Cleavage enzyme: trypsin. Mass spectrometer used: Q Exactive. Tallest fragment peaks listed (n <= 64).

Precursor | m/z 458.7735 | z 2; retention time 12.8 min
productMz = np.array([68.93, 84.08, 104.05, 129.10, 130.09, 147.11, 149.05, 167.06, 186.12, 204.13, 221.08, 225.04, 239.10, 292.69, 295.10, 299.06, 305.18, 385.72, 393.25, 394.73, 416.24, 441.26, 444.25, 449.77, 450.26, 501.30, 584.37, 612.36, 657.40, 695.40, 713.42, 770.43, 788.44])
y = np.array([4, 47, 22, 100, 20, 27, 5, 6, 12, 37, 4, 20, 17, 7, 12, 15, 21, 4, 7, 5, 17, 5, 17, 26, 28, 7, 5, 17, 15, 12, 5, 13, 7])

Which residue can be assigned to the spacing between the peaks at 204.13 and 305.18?
The spacing of 101.05 matches threonine (T), whose residue mass is 101.05.

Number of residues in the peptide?
Its length is 8 residues.

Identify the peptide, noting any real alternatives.
MKRPVTGK, high, 99%

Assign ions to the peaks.
147.11: y1; 204.13: y2; 305.18: y3; 501.30: y5; 657.40: y6; 393.25: y7^2; 416.24: b3; 612.36: b5; 713.42: b6; 770.43: b7; 385.72: b7^2; 129.10: y1-H2O; 130.09: y1-NH3; 186.12: y2-H2O; 695.40: b6-H2O; 584.37: a5; 449.77: prec-H2O^2; 450.26: prec-NH3^2; 84.08: K-NH3 immonium; 104.05: M immonium

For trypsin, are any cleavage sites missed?
1, C-terminal to K2.

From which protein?
NAD(P)H-quinone oxidoreductase subunit H, chloroplastic (ndhH, P56753), residues 1 to 8.

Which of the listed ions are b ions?
b3, b5, b6 and b7.

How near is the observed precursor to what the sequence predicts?
Taking 458.7735 as the calculated m/z, the error equals 0.0 ppm.